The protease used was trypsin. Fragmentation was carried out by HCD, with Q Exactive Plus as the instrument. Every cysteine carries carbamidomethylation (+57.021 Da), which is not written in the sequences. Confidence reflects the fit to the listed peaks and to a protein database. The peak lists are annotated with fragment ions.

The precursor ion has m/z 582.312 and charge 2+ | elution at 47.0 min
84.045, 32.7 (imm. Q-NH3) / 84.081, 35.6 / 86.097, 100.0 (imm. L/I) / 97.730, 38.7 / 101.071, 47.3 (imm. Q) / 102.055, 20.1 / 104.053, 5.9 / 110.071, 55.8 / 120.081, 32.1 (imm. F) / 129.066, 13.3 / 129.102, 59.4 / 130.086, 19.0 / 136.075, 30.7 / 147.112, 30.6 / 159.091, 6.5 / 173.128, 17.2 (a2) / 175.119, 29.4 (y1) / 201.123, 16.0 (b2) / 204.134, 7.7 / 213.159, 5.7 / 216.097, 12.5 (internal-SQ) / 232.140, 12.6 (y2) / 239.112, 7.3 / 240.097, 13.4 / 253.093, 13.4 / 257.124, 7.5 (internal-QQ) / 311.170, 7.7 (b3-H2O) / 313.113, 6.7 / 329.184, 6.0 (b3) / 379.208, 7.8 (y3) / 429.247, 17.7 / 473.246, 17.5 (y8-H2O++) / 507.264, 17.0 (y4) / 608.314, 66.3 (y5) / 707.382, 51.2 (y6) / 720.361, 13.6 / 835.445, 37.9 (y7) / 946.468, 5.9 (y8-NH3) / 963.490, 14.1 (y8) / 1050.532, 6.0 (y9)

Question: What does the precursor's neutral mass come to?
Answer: M = (m/z − 1.00728) × 2 = 1162.609 Da.

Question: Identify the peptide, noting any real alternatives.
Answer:
#1 LSQQVTQFGR [very high]

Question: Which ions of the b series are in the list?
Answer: b2 and b3.

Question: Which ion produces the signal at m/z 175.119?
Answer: m/z 175.119 represents y1, namely the last residue (R), charge 1+.

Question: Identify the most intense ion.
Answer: The signal at m/z 86.097 corresponds to imm. L/I, namely the immonium ion of leucine or isoleucine.